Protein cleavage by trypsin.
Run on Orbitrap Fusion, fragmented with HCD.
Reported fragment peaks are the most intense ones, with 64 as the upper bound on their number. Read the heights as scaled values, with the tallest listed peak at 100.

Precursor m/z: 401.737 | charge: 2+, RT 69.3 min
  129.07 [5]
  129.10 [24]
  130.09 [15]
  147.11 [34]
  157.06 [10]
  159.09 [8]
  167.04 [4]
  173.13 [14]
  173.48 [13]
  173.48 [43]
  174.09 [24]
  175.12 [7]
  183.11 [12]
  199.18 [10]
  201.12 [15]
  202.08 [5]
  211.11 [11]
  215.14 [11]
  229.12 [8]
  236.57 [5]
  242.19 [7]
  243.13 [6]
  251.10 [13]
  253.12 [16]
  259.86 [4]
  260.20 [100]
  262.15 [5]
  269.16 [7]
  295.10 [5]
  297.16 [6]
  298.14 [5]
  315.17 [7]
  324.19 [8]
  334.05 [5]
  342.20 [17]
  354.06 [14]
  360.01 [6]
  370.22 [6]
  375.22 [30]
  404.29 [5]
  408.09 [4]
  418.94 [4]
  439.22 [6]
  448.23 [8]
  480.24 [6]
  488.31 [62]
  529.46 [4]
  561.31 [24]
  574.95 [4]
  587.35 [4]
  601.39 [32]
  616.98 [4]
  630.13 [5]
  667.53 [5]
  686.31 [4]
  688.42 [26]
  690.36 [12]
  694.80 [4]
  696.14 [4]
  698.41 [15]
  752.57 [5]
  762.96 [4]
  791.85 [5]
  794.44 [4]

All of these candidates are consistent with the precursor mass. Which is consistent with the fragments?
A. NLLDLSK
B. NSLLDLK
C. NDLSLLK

Answer: B
The b and y ions that match come to 2 for A, 8 for B and 3 for C.

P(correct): 0.99
Identified fragments: 129.10: y(1)-H2O, 130.09: y(1)-NH3, 147.11: y(1), 173.13: int SL-CO, 174.09: a(2), 183.11: int SL-H2O, 201.12: int SL, 202.08: b(2), 229.12: int LD, 242.19: y(2)-H2O, 260.20: y(2), 297.16: b(3)-H2O, 298.14: b(3)-NH3, 315.17: b(3), 342.20: int LLD, 375.22: y(3), 488.31: y(4), 601.39: y(5), 688.42: y(6)